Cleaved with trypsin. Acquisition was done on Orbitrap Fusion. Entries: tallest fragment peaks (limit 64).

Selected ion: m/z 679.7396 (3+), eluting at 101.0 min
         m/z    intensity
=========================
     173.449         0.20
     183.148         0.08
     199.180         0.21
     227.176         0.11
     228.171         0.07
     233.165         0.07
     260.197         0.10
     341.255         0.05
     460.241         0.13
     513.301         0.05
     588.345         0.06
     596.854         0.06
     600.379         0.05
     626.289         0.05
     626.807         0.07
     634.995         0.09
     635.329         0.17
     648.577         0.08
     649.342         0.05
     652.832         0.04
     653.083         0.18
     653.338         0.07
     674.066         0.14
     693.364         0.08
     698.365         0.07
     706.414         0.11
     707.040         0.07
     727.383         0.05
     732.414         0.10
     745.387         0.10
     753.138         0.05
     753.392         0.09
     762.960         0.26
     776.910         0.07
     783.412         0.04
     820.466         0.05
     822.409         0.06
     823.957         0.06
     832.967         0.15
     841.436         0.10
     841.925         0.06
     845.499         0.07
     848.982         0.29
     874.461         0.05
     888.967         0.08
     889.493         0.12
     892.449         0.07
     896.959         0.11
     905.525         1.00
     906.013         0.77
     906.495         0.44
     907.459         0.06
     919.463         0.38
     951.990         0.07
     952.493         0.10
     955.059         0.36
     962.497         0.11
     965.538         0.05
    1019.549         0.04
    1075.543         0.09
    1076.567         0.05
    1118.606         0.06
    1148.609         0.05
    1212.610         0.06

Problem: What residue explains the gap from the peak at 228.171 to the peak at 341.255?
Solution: The gap is 113.084, which matches leucine or isoleucine (L/I), residue mass 113.084.

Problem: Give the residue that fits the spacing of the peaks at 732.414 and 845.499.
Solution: The peaks are 113.085 apart, matching leucine or isoleucine (L/I) with residue mass 113.084.

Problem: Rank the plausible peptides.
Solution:
1. KVLGDLPDRVVIGASGSIIK: 0.99

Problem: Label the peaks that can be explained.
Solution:
- 228.171: b2
- 260.197: y2
- 341.255: b3
- 513.301: b5
- 588.345: b11-NH3++
- 596.854: b11++
- 600.379: y12++
- 674.066: parent-NH3+++
- 706.414: y14++
- 732.414: y8
- 762.960: y15++
- 820.466: y16++
- 823.957: b17-H2O++
- 832.967: b17++
- 845.499: y9
- 848.982: y17++
- 905.525: y18++
- 955.059: y19++
Likely interfering peptide: ILEEVAGLHGVPEGAYNIR/3 at m/z 679.70, with b2 227.176, y6 693.364, y7 822.409, y8 919.463, b10 1019.549, y11 1212.610